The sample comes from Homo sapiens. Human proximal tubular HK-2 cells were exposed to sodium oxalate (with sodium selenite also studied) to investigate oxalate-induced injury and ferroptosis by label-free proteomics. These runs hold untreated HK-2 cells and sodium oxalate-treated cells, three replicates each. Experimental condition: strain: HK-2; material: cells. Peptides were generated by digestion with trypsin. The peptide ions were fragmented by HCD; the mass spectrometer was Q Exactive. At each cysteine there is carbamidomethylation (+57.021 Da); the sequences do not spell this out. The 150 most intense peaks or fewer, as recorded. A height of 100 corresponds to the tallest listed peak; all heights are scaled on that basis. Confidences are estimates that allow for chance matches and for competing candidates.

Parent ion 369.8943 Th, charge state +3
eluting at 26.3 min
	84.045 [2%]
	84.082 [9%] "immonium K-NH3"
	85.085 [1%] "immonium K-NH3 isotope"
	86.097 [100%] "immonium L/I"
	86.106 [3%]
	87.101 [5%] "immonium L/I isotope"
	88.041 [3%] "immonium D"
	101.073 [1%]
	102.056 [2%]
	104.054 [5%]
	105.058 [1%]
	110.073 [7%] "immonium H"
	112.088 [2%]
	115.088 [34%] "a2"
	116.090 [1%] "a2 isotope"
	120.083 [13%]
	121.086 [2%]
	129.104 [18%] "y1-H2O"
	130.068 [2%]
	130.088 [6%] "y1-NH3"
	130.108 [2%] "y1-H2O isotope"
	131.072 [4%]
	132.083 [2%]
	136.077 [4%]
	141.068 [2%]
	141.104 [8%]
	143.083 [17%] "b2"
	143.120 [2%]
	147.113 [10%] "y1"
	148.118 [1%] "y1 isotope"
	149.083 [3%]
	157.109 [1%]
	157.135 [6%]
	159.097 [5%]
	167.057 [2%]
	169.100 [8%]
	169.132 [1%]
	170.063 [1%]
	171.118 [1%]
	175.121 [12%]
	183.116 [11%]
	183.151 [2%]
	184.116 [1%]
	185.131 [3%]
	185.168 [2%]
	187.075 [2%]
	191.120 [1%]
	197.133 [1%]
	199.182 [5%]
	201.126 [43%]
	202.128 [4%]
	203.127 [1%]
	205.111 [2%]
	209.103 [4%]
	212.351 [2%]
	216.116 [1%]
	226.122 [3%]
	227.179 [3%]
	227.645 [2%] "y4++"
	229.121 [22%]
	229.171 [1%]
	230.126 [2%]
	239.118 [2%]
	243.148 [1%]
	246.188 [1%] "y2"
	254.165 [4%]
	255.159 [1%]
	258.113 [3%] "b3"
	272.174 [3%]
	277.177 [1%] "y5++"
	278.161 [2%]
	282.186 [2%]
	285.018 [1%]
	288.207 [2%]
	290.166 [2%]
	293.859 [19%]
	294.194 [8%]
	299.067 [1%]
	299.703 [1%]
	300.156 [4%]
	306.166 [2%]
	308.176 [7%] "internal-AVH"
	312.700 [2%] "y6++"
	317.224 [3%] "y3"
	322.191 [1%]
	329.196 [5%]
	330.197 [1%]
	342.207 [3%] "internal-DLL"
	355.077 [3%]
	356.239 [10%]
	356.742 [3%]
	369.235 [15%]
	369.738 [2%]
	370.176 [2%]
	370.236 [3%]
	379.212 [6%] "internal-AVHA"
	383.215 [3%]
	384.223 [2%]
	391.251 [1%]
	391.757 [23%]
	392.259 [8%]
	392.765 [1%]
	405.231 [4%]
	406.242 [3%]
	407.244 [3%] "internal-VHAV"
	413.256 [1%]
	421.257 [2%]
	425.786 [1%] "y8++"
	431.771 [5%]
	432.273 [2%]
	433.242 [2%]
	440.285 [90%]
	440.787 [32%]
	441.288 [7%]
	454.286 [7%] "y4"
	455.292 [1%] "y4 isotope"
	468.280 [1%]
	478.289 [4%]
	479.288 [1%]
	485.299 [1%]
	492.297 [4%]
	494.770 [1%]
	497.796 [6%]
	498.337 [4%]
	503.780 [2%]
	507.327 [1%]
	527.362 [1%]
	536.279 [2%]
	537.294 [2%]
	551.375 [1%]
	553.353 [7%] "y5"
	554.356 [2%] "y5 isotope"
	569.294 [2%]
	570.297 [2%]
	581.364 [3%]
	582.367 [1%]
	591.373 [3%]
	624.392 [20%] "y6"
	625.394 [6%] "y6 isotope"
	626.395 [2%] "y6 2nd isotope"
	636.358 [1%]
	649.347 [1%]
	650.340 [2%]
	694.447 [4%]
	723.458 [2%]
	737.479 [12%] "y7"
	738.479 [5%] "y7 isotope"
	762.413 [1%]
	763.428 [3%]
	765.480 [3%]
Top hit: AADLLAVHAVK
Reliability: secure, 99%
Modified residues: none; Formula: C50H86N14O14; Theoretical neutral mass: 1106.6448 Da; Precursor error: +14.7 ppm; Intensity explained: 36%; Backbone bonds with an ion: 9 of 10; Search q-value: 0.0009; Taxon: Homo sapiens; Order taken from the database: none